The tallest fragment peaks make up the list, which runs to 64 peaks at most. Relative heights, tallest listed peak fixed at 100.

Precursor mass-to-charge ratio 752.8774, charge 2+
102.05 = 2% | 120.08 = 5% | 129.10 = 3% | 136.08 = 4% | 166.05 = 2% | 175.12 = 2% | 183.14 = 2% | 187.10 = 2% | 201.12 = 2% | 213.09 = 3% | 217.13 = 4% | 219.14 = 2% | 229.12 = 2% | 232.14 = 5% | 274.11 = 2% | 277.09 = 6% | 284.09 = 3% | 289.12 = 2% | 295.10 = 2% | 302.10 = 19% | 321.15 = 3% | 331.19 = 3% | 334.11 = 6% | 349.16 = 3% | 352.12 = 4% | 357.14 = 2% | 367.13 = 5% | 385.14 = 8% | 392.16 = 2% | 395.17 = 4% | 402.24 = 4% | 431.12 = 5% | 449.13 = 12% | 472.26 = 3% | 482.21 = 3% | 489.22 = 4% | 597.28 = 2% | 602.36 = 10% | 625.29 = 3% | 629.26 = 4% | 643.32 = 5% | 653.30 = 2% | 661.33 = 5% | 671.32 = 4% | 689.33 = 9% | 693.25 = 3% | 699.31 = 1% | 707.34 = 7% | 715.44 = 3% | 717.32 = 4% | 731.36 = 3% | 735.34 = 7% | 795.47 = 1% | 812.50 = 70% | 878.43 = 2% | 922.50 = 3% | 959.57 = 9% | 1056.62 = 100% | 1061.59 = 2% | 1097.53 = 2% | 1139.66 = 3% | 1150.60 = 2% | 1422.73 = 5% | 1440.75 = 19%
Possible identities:
1. N[Deamidated]GEM[Oxidation]PFPISLAVGR - secure, 98%
PTMs: deamidation on N1 and oxidation on M4 | Chemical formula: C66H105N17O21S | Monoisotopic mass: 1503.7392 Da | Backbone bonds with an ion: 9 of 13 | Neutral mass: 1503.740 Da
Marked peaks: 102.05: imm. E, 120.08: imm. F, 175.12: y1, 201.12: internal IS, 232.14: y2, 274.11: a3, 277.09: internal EM[Oxidation], 284.09: b3-H2O, 302.10: b3, 334.11: internal GEM[Oxidation], 385.14: b4-CH4SO, 392.16: internal M[Oxidation]PF, 402.24: y4, 431.12: b4-H2O, 449.13: b4, 602.36: y6, 629.26: b6-CH4SO, 693.25: b6, 715.44: y7, 795.47: y8-NH3, 812.50: y8, 959.57: y9, 1056.62: y10, 1139.66: y11-CH4SO

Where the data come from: The digesting enzyme was trypsin.